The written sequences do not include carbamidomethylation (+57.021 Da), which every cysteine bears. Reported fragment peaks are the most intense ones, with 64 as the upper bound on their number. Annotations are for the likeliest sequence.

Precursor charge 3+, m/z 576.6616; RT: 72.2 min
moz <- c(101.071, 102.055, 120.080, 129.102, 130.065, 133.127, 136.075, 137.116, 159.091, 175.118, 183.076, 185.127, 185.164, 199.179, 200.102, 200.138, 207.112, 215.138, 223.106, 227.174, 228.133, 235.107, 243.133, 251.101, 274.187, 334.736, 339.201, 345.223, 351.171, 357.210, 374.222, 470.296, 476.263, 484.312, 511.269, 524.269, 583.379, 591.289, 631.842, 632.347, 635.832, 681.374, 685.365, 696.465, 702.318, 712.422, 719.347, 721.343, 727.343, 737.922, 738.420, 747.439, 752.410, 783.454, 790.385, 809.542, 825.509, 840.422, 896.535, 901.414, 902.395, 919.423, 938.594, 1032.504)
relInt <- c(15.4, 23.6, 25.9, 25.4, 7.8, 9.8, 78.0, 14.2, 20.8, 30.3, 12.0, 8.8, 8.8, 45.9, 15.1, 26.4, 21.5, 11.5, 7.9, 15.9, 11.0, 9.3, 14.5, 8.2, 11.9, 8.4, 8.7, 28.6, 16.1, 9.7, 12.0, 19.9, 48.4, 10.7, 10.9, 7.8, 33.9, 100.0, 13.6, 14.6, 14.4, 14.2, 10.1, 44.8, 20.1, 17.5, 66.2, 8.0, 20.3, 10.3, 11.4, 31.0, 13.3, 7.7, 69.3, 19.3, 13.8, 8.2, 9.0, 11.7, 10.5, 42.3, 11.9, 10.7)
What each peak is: 175.118 y(1), 274.187 y(2), 345.223 y(3), 476.263 y(4), 591.289 y(5), 719.347 y(6), 790.385 y(7), 919.423 y(8), 1032.504 y(9), 227.174 b(2), 484.312 b(4), 583.379 b(5), 696.465 b(6), 809.542 b(7), 938.594 b(8), 702.318 y(6)-NH3, 351.171 y(6)-H2O^2, 901.414 y(8)-H2O, 902.395 y(8)-NH3, 199.179 a(2), 200.102 AQ internal, 215.138 LE-CO internal, 243.133 LE internal, 339.201 KEV-H2O internal, 357.210 KEV internal, 470.296 IKEV internal, 101.071 immonium Q, 102.055 immonium E
Possible peptides:
1. IIKEVLLEAQDMAVR	0.99
PTMs: none
Molecular formula: C76H134N20O23S
Share of listed intensity explained: 58%
Source protein: Large ribosomal subunit protein uL22m (MRPL22, Q9NWU5)
Residues: 110-124
Precursor neutral mass: 1726.963 Da

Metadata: Organism of origin: Homo sapiens. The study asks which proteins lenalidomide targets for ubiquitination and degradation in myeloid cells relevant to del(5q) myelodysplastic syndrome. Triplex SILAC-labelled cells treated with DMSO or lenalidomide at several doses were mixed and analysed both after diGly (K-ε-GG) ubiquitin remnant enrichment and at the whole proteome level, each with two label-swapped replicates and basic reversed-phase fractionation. Conditions of this sample: extract: whole proteome; method: triplex SILAC (light/medium/heavy), basic reversed-phase fractionation, Q Exactive; silac mix: light lenalidomide 1 uM, medium lenalidomide 10 uM, heavy DMSO; fraction: 18. Protein digestion was performed with trypsin. The method of fragmentation was HCD.